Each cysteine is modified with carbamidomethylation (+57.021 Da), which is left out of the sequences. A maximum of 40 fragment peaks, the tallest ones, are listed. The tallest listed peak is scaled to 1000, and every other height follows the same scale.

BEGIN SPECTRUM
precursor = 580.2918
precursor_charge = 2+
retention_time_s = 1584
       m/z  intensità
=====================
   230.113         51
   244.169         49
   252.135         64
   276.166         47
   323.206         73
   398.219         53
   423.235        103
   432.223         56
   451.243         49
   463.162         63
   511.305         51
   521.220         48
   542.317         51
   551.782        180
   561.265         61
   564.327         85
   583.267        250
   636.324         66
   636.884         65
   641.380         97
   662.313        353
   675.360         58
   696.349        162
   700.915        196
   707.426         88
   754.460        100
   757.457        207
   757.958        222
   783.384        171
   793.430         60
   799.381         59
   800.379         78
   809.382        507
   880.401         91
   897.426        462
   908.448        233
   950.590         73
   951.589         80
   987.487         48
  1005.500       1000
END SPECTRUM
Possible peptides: {"GPPVFTEQER": "very strong, 99%"}
Formula: C51H78N14O17
Precursor mass error: +1.8 ppm
Bonds covered: 7 of 9
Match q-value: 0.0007
Precursor neutral mass: 1158.569 Da
Order taken from the database: Q8-R10
Assignments:
252.135: b3
432.223: y3
551.782: y9^2+
561.265: y4
662.313: y5
809.382: y6
908.448: y7
987.487: y8-18
1005.500: y8

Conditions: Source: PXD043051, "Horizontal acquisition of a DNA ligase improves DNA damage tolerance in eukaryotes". The specimen is from Adineta vaga. The sample: material: whole animal soluble protein extract. The digest was prepared with trypsin. Data were collected on timsTOF Pro.